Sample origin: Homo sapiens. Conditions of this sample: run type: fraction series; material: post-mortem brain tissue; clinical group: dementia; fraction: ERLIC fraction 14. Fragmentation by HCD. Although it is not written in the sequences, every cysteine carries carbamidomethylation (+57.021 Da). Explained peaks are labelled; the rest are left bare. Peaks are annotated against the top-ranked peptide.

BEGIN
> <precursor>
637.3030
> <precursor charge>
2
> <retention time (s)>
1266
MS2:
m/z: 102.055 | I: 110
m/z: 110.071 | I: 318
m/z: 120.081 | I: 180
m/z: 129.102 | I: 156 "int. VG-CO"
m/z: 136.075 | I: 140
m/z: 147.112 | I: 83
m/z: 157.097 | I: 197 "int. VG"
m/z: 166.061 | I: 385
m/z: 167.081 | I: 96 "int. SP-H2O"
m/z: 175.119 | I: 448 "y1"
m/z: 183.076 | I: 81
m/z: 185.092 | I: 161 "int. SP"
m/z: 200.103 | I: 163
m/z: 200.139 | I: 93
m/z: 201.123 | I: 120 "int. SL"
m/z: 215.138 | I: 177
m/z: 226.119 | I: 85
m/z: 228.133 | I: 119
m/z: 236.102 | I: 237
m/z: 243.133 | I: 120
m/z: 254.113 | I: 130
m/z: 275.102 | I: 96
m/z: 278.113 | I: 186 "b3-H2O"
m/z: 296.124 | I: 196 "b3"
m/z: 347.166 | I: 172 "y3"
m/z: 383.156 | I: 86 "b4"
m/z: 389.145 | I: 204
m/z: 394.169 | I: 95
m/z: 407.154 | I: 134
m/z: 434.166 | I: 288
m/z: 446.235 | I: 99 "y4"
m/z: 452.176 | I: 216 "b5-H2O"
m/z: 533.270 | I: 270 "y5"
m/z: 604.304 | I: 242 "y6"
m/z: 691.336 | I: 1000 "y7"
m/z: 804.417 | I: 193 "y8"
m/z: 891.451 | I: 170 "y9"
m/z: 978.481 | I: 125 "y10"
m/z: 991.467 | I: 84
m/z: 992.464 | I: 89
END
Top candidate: [Gln->pyro-Glu]-QSPSSLSASVGDR
Match probability: 0.99
Formula: C51H84N16O22; Calculated monoisotopic mass: 1272.5946 Da; Share of listed intensity explained: 55%; Backbone bonds with an ion: 9 of 12; Observed mass: 1272.591 Da; Stretches of unproven order: Q1-P3, G11-D12